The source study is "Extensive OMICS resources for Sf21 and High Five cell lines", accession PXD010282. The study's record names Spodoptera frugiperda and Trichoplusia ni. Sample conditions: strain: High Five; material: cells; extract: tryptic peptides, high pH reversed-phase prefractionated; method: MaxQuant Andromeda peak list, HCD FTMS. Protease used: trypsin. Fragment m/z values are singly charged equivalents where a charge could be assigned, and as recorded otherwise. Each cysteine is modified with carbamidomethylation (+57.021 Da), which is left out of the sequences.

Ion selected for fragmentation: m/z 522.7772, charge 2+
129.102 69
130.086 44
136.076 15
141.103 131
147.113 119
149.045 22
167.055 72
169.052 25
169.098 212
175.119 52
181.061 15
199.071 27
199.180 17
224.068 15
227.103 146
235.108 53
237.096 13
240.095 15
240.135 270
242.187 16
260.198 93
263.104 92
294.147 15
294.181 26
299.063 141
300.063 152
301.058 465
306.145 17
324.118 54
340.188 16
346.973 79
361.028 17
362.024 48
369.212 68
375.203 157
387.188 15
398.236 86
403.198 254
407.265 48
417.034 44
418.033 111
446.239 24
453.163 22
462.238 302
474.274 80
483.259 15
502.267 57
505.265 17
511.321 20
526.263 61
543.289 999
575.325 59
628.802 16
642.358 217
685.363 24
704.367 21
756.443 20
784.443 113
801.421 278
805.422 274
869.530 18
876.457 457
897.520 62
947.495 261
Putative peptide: PAAYVPPSSR (confidence 0.99)
PTMs: none; Molecular formula: C47H73N13O14; Matched intensity: 53%; Bond coverage: 7 of 9; Precursor neutral mass: 1043.540 Da; Residues whose order the peaks leave open: P7-S9
Assignments: y5 543.289; y8 876.457; y7 805.422; b3 240.135; y9 947.495; b4 403.198; y6 642.358; b2 169.098; a4 375.203; a2 141.103; a5 474.274; y5-NH3 526.263; b5 502.267; AY internal 235.108; y1 175.119; VPP internal 294.181; y4 446.239; AAY internal 306.145; imm(Y) 136.076